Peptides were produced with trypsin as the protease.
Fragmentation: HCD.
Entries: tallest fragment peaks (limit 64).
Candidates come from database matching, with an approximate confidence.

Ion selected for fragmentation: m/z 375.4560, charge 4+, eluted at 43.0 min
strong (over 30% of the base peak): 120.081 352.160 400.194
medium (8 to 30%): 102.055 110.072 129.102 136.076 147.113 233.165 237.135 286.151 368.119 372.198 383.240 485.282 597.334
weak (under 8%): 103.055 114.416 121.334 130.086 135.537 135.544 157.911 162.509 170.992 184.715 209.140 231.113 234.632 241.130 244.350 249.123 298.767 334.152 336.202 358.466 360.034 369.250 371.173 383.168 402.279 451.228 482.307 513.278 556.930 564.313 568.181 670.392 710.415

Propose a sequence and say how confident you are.
- RENLEFIDVHVK (confidence 99%)

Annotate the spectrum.
y1	147.113
y3	383.240
y4	482.307
y5	597.334
y6	710.415
b2	286.151
b3	400.194
b4	513.278
y1-H2O	129.102
y1-NH3	130.086
b3-NH3	383.168
a3	372.198
a4	485.282
int VH-CO	209.140
int VH	237.135
int VHV	336.202
int DVH	352.160
int DVHV	451.228
E immonium	102.055
H immonium	110.072
F immonium	120.081